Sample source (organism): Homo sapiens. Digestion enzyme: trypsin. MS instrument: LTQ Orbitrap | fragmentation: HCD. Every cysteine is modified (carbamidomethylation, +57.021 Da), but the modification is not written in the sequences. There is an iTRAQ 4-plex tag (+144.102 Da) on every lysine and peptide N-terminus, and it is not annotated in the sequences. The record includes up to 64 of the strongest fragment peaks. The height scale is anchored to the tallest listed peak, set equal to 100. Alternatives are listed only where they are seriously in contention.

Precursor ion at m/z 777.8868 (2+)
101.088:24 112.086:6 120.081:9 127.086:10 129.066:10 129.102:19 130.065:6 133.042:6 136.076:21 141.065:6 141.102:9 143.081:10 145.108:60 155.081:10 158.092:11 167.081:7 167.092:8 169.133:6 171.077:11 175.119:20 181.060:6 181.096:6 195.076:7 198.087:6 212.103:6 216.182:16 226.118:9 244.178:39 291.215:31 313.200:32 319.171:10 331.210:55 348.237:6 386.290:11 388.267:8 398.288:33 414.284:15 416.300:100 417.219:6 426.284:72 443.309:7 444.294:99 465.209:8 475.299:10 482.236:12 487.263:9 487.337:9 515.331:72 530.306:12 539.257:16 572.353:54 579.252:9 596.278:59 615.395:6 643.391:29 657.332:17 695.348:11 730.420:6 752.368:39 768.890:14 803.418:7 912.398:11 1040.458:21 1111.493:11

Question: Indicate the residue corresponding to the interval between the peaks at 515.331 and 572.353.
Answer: For a gap of 57.022, the match is glycine (G), with residue mass 57.021.

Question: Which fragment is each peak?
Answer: y1 = 175.119 | y3 = 319.171 | y4 = 482.236 | y5 = 539.257 | y6 = 596.278 | y7 = 695.348 | y8 = 752.368 | y9 = 912.398 | y11 = 1040.458 | y12 = 1111.493 | b1 = 244.178 | b2 = 331.210 | b3 = 444.294 | b4 = 515.331 | b5 = 572.353 | b6 = 643.391 | b7 = 803.418 | y1-NH3 = 158.092 | y4-NH3 = 465.209 | y6-NH3 = 579.252 | b2-H2O = 313.200 | b3-H2O = 426.284 | a1 = 216.182 | a3 = 416.300 | a4 = 487.337 | a6 = 615.395 | p-H2O++ = 768.890 | internal AG = 129.066 | immonium R-NH3 = 112.086 | immonium C(cam) = 133.042 | immonium Y = 136.076 | whole tag = 145.108

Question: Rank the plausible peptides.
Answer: VSLAGACGVGGYGSR 99%

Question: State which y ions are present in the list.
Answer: y1, y3, y4, y5, y6, y7, y8, y9, y11 and y12.